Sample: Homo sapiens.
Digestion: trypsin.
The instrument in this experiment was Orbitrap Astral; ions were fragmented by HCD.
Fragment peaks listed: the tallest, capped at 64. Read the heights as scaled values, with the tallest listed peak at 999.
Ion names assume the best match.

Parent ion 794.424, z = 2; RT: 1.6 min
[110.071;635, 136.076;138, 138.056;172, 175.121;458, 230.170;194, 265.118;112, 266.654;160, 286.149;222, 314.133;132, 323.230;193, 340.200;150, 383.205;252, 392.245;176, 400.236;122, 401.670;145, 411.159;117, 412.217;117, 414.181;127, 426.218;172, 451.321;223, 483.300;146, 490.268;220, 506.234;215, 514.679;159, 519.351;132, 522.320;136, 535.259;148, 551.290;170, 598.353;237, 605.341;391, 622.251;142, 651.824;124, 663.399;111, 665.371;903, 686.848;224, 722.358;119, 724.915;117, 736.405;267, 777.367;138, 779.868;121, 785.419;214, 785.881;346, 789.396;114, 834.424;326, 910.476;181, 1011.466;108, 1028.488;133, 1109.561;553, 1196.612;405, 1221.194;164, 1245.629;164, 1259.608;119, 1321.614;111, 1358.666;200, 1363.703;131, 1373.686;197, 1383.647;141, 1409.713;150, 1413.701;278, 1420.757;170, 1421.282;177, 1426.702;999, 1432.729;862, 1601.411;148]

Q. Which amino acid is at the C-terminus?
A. Arginine (R).

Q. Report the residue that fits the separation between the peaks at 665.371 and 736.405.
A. A gap of 71.034 fits alanine (A), residue mass 71.037.

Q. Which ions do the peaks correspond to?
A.
175.121  y1
400.236  y4
665.371  y7
736.405  y8
412.217  y9(2+)
910.476  y10
1109.561  y12
1196.612  y13
392.245  b1
286.149  y3-NH3
383.205  y4-NH3
551.290  y6-NH3
834.424  b6-H2O
522.320  a3
785.419  precursor-H2O(2+)

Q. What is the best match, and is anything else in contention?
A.
1. [TMTpro]-SSAQSSAPPAPGAR (confidence 0.99)

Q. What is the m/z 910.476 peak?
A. It is y10 at m/z 910.476: the last 10 residues (SSAPPAPGAR), charge 1+.

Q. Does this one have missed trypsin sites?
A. None present.